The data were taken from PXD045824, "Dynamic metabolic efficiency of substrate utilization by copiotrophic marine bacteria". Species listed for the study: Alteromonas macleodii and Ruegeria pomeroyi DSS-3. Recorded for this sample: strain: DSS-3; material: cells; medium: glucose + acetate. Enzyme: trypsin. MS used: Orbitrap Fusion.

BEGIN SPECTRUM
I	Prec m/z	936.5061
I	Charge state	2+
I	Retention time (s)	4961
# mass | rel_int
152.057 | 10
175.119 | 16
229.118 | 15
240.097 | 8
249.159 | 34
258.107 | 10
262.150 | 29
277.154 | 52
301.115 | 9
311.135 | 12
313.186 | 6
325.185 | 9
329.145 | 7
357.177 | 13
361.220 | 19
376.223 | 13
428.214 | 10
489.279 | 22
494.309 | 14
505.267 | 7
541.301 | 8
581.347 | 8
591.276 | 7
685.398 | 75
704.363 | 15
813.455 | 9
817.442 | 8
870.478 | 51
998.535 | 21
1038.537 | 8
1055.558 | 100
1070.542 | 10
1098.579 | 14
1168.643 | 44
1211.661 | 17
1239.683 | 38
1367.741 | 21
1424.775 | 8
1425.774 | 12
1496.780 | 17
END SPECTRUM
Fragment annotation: 175.119 y(1) +R; 262.150 y(2) +S; 361.220 y(3) +V; 489.279 y(4) +Q; 685.398 y(6) +PV; 813.455 y(7) +Q; 870.478 y(8) +G; 998.535 y(9) +Q; 1055.558 y(10) +G; 1168.643 y(11) +L; 1239.683 y(12) +A; 1367.741 y(13) +Q; 1496.780 y(14) +E; 277.154 b(2) +LY; 376.223 b(3) +V; 505.267 b(4) +E; 704.363 b(6) +QA; 817.442 b(7) +L; 1038.537 y(10)-17; 249.159 a(2); 229.118 VE internal; 240.097 EQ-18 internal; 258.107 EQ internal; 311.135 EQA-18 internal; 313.186 QAL internal; 325.185 QPV internal; 329.145 EQA internal; 357.177 VEQ internal; 428.214 VEQA internal
ID: LYVEQALGQGQPVQVSR - very high
Error: +4.0 ppm; Explained intensity: 85%; Backbone bonds with an ion: 14 of 16; Observed mass: 1870.998 Da; Order not shown by the fragments: L1-Y2, P12-V13